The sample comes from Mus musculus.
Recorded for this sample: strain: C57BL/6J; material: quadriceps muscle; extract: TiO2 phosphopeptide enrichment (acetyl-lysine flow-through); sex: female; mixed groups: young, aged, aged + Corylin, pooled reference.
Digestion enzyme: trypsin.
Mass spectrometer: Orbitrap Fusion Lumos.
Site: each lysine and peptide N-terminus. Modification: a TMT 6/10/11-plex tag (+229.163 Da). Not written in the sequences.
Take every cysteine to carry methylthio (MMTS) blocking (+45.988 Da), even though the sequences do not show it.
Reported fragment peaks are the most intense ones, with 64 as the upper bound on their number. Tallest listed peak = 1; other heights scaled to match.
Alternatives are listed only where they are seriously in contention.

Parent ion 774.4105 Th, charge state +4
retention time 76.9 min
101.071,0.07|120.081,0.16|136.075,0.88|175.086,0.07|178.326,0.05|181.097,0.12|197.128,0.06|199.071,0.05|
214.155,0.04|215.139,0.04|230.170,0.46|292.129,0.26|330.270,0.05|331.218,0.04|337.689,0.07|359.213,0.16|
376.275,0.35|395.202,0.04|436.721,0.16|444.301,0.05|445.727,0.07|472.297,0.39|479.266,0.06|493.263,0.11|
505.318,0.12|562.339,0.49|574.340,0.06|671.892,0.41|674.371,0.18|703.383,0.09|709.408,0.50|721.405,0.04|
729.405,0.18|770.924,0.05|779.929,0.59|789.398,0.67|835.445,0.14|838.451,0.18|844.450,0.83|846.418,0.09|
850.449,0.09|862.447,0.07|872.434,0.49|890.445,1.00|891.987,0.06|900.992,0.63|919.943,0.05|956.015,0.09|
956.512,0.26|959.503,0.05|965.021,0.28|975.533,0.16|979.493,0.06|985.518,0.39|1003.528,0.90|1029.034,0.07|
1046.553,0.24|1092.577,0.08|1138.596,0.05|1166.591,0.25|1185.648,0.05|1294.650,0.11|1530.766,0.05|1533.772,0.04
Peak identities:
890.445,b5+
1003.528,b6+
136.075,imm(Y)
844.450,y10++
789.398,b4+
900.992,y11++
779.929,y9++
709.408,y4+
562.339,y3+
872.434,b5-H2O+
230.170,tag ion
671.892,y7++
985.518,y6+
472.297,b2+
376.275,y1+
965.021,y12++
292.129,YQ internal
956.512,y12-NH3++
1166.591,b7+
1046.553,y13++
729.405,y8++
674.371,b3+
838.451,y5+
359.213,b1+
120.081,imm(F)
975.533,a6+
835.445,y10-H2O++
505.318,y2+
493.263,y6++
1294.650,b8+
956.015,y12-H2O++
703.383,ETDK internal
101.071,imm(Q)
862.447,a5+
574.340,TDK internal
891.987,y11-H2O++
197.128,TL-H2O internal
444.301,a2+
1138.596,a7+
770.924,y9-H2O++
721.405,TDKF internal
331.218,a1+
215.139,TL internal
Likeliest peptide: ELW(+15.99)DTLYQLETDKFEFGEK, probability 90%
Modified residues: oxidation on W3; Calculated monoisotopic mass: 3093.6155 Da; Share of listed intensity explained: 90%; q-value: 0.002; Protein match: Troponin T, fast skeletal muscle (Tnnt3, Q9QZ47); Position in protein: 216-234; Order taken from the database: none